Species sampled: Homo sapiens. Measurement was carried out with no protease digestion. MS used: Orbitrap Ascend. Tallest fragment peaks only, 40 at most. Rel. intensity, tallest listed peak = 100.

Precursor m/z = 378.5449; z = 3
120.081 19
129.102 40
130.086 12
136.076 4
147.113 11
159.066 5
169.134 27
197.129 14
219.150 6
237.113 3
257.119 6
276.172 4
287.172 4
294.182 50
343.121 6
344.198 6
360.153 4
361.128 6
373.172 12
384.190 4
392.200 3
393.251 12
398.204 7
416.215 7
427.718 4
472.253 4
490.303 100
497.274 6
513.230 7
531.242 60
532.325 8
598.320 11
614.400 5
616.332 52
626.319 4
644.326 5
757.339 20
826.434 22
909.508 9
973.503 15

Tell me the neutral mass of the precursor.
1132.613 Da = 3 × (m/z − 1.00728).

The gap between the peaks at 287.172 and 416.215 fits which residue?
The two peaks differ by 129.043; this matches glutamate (E), residue mass 129.043.

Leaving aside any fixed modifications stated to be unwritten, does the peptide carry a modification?
Modifications to report: none.

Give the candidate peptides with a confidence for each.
{"GTKEDIPVFK": 0.99}

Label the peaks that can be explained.
490.303 = y4, 531.242 = b5, 616.332 = a6, 294.182 = y2, 129.102 = y1-H2O, 120.081 = imm(F), 197.129 = y3^2, 130.086 = y1-NH3, 393.251 = y3, 373.172 = internal KED, 147.113 = y1, 398.204 = b4-H2O, 513.230 = b5-H2O, 416.215 = b4, 344.198 = internal PVF, 257.119 = b5-H2O^2, 644.326 = b6, 276.172 = y2-H2O, 287.172 = b3, 626.319 = b6-H2O

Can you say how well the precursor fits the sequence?
The theoretical value, m/z 378.5449, yields a relative error of 0.0 ppm.